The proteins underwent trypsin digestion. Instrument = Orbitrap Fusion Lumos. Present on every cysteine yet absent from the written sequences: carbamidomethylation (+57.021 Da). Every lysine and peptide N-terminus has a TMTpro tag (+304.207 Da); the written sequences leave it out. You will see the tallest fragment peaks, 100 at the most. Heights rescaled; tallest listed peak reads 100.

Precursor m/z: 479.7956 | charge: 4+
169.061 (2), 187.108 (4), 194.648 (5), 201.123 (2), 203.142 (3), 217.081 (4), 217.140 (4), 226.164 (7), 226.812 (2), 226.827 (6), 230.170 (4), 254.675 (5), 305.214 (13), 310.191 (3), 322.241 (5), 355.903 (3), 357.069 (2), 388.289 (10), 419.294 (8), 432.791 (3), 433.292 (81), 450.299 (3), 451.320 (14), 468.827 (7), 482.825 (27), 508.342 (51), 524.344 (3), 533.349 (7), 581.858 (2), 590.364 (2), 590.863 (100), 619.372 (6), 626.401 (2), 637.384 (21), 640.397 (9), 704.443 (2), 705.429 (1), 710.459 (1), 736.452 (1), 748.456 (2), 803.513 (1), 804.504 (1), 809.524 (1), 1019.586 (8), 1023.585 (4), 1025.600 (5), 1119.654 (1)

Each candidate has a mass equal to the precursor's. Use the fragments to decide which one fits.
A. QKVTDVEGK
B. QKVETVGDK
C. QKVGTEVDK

A, which is QKVTDVEGK. Ion types: b and y; matched: 11 for A, 4 for B and 4 for C.

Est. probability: 99%
Fragment annotation: b5++ at 590.863 | b2++ at 433.292 | y2 at 508.342 | b3++ at 482.825 | y3 at 637.384 | y1 at 451.320 | intact tag at 305.214 | b6++ at 640.397 | y1++ at 226.164 | b4++ at 533.349 | y3-H2O at 619.372 | y2++ at 254.675 | internal-TD at 217.081 | b4-H2O++ at 524.344 | y3-H2O++ at 310.191 | b5-H2O++ at 581.858 | internal-VT at 201.123 | internal-KVTD at 748.456 | y4 at 736.452